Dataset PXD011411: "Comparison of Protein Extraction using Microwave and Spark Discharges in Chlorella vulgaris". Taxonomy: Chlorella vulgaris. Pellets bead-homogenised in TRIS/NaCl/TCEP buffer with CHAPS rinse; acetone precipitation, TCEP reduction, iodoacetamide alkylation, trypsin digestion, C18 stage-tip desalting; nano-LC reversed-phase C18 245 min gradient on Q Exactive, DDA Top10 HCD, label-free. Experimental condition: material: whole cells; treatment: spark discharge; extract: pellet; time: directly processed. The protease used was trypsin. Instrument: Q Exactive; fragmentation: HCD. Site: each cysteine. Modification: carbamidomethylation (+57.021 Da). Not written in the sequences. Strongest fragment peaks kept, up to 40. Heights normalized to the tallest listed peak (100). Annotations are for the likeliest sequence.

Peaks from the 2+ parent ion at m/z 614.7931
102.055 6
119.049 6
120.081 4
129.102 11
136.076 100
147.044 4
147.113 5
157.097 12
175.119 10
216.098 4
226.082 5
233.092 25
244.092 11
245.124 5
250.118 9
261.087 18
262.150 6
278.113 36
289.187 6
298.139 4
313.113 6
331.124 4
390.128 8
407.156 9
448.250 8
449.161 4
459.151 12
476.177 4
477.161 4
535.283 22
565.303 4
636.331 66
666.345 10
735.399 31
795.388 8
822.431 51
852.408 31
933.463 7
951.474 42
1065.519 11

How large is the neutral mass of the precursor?
It comes to 1227.572 Da, via (m/z − 1.00728) × 2.

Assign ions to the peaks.
- 175.119: y1 +R
- 262.150: y2 +S
- 448.250: y4 +SV
- 535.283: y5 +S
- 636.331: y6 +T
- 735.399: y7 +V
- 822.431: y8 +S
- 951.474: y9 +E
- 1065.519: y10 +N
- 278.113: b2 +YN
- 407.156: b3 +E
- 245.124: y2-NH3
- 933.463: y9-H2O
- 261.087: b2-NH3
- 390.128: b3-NH3
- 476.177: b4-H2O
- 477.161: b4-NH3
- 250.118: a2
- 216.098: int NE-CO
- 226.082: int NE-H2O
- 244.092: int NE
- 313.113: int NES-H2O
- 331.124: int NES
- 102.055: imm. E
- 136.076: imm. Y

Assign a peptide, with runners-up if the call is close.
YNESVTSSVSR (confident, 99%)